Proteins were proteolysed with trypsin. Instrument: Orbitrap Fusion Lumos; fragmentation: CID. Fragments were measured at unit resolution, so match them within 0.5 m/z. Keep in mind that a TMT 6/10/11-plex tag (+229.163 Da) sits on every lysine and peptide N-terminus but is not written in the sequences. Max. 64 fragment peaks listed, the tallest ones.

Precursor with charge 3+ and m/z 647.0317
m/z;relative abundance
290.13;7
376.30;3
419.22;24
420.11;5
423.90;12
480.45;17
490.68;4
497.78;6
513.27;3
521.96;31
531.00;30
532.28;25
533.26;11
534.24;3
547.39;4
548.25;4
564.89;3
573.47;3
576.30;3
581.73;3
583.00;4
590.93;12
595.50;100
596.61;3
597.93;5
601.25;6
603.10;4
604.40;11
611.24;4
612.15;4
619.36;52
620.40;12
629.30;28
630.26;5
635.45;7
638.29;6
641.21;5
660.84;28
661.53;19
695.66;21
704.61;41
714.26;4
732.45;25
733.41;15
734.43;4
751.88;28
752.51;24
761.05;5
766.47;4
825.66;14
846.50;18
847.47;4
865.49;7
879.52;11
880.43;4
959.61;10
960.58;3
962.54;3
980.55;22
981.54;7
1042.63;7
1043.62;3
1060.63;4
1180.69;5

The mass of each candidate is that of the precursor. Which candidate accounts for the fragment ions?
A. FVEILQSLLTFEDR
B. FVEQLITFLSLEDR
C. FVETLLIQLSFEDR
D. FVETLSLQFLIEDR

Pick B, FVEQLITFLSLEDR.

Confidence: 99%
Matched peaks:
  290.13 y2
  419.22 y3
  420.11 y3+i
  423.90 b5^2
  480.45 b6^2
  521.96 b7-H2O^2
  531.00 b7^2
  532.28 y4
  533.26 y4+i
  547.39 y9^2
  595.50 b8-H2O^2
  601.25 y5-H2O
  619.36 y5
  620.40 y5+i
  660.84 b9^2
  695.66 b10-H2O^2
  704.61 b10^2
  732.45 y6
  761.05 b11^2
  825.66 b12^2
  846.50 b5
  847.47 b5+i
  879.52 y7
  880.43 y7+i
  959.61 b6
  960.58 b6+i
  962.54 y8-H2O
  980.55 y8
  981.54 y8+i
  1042.63 b7-H2O
  1060.63 b7